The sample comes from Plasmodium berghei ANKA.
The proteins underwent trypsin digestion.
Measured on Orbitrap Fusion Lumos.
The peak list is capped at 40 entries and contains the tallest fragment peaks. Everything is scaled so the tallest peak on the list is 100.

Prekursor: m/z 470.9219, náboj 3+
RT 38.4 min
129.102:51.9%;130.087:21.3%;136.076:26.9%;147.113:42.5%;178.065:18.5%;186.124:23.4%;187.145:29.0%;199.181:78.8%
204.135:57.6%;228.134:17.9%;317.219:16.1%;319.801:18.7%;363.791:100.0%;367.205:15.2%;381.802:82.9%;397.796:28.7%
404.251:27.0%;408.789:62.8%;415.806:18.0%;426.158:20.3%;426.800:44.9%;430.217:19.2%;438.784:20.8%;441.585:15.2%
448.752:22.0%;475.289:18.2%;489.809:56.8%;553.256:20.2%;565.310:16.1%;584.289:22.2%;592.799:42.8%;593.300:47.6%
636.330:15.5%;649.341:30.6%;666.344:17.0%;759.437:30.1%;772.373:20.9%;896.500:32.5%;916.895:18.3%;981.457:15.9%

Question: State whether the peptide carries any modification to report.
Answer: Yes, specifically carbamidomethylation on C3.

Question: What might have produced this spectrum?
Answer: IIC(+57.02)QHGNIASLGK
Est. probability: 99%

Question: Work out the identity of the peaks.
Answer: a2+ (199.181), y2+ (204.135), y1-H2O+ (129.102), y11++ 13C (593.300), y11++ (592.799), y1+ (147.113), y9+ (896.500), y12++ (649.341), y8+ (759.437), y4+ (404.251), y2-H2O+ (186.124), y11-NH3++ (584.289), y9++ (448.752), y1-NH3+ (130.087), int. C(+57.02)QH (426.158), y5+ (475.289), y3+ (317.219)

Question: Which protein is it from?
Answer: Eukaryotic translation initiation factor 3 subunit A (PBANKA_1428700, A0A509AUK4), residues 77 to 89.

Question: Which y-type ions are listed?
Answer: y1, y2, y3, y4, y5, y8, y9, y11 and y12.

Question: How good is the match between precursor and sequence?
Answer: The calculated m/z comes out at 470.9222, for an error of -0.7 ppm.